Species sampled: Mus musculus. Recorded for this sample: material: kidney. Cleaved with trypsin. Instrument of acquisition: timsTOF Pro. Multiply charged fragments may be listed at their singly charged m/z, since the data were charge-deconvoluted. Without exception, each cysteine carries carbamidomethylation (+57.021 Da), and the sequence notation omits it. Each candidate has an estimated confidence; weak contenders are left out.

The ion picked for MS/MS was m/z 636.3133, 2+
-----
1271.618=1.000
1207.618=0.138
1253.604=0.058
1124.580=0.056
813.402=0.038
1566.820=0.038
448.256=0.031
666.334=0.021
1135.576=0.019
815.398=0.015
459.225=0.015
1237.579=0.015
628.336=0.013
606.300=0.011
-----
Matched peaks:
y4 448.256
b3 459.225
b4 606.300
y6 666.334
y7 813.402
y9 1124.580
parent 1271.618
Possible identities:
- M(ox)PK(hib)FSMPGFK	weak
Neutral mass: 1270.612 Da